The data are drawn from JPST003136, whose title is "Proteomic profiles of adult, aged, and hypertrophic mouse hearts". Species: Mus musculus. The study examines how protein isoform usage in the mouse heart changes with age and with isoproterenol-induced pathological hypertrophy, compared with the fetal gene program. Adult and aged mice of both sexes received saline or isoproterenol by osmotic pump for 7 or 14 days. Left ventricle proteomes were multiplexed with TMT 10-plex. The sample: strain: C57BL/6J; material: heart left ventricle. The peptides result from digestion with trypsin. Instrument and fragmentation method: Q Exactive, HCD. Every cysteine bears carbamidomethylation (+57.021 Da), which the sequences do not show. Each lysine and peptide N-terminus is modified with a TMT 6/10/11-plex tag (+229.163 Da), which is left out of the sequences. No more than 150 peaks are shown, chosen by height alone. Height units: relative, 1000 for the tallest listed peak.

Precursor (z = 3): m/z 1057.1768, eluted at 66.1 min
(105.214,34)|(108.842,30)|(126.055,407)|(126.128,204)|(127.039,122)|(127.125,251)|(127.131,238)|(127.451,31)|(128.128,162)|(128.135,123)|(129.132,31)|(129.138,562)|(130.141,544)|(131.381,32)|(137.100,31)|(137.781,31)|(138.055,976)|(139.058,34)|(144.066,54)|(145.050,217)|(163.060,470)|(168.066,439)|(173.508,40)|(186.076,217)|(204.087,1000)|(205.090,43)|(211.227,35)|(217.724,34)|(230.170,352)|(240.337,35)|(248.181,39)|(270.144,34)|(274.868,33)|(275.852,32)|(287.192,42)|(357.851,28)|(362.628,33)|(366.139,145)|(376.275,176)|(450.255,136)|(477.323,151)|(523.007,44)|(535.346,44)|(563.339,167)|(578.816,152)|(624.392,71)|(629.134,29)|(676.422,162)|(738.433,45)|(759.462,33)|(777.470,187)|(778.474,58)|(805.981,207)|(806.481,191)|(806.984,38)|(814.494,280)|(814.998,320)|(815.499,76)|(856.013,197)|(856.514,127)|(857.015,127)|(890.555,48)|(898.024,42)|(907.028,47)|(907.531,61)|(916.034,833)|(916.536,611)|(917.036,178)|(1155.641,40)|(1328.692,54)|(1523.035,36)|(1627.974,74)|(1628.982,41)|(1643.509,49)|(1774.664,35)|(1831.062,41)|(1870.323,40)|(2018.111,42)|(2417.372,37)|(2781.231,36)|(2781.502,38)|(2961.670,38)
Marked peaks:
mz,ion
376.275,y1
477.323,y2
624.392,y3
738.433,y4
287.192,b1
450.255,b2
563.339,b3
676.422,b4
777.470,b5
890.555,b6
759.462,b5-H2O
535.346,a3
138.055,ox HexNAc fragment
144.066,ox HexNAc fragment
168.066,ox HexNAc-2H2O
186.076,ox HexNAc-H2O
204.087,ox HexNAc
366.139,ox HexHexNAc
814.494,Y0^2+
916.034,Y1^2+
1627.974,Y0
1831.062,Y1
230.170,intact tag
126.128,reporter ion
127.125,reporter ion
127.131,reporter ion
128.128,reporter ion
128.135,reporter ion
129.132,reporter ion
129.138,reporter ion
130.141,reporter ion
139.058,ox HexNAc fragment isotope
205.090,ox HexNAc isotope
778.474,b5 isotope
814.998,Y0^2+ isotope
815.499,Y0^2+ 2nd isotope
916.536,Y1^2+ isotope
917.036,Y1^2+ 2nd isotope
1628.982,Y0 isotope
Proposed peptide: GYLLTLN(+1540.53)FTK picked at isotope +1
Confidence in the match: 90%
Alternatives: none close
Modifications: an N-glycan of composition HexNAc2Hex7 on N7 | Chemical formula: C130[13C]8H224N16[15N]2O64 | Theoretical neutral mass: 3167.5036 Da | Matched intensity: 73% | Backbone bonds with an ion: 9 of 9 | Source protein: Lysosome-associated membrane glycoprotein 1 (Lamp1, P11438) | Measured neutral mass: 3168.509 Da (M+1 peak) | Order not fixed by the main ion series: none